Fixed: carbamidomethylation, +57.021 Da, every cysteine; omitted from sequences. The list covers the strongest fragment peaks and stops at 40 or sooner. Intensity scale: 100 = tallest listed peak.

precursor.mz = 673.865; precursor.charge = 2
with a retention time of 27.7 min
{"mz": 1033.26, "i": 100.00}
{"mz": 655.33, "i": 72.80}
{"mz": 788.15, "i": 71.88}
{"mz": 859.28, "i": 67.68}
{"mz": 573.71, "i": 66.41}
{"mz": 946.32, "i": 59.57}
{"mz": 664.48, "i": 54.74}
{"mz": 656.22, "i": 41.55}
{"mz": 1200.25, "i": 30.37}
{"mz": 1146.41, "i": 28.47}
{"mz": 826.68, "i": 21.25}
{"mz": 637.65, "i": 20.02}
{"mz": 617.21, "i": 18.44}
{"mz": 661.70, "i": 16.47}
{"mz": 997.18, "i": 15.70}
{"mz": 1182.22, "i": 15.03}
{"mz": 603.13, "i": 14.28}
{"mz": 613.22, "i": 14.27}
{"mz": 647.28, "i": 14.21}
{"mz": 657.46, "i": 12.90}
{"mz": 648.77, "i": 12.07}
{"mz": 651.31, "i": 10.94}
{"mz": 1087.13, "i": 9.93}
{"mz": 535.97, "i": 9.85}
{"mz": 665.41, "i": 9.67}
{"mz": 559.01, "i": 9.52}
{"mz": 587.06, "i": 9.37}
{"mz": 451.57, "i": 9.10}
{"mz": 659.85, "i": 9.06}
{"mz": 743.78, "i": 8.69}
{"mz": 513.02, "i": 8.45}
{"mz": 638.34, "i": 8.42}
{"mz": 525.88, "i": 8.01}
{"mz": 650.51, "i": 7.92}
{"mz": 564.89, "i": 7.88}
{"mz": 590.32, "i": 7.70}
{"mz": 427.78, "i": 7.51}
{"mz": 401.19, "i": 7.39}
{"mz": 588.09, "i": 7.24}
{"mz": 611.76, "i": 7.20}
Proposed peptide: LSLSSANADEVIK
Probability: 99%
PTMs: none; Chemical formula: C57H99N15O22; Intensity explained: 54%; Cleavages seen: 7 of 12; Neutral mass: 1345.715 Da; Order not shown by the fragments: N7-A8, D9-K13
Ion assignments: 401.19 [b4], 559.01 [b6], 564.89 [y11-H2O++], 573.71 [y11++], 603.13 [y5], 617.21 [y12++], 664.48 [precursor-H2O++], 788.15 [y7], 859.28 [y8], 946.32 [y9], 1033.26 [y10], 1146.41 [y11]

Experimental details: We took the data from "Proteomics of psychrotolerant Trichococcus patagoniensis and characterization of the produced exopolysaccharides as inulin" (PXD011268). Organism(s): Trichococcus patagoniensis. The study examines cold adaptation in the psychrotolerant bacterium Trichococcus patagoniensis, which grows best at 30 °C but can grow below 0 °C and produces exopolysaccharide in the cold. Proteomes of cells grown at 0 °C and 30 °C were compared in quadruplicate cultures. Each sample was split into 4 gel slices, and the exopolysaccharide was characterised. Recorded for this sample: strain: DSM 18806T; material: cells; treatment: growth at 30 °C; extract: French press lysate, in-gel tryptic digest; fraction: gel slice d. Digestion protease: trypsin. Acquisition details: instrument LTQ Orbitrap, fragmentation CID. Fragment masses are of low resolution, good to about 0.5 m/z.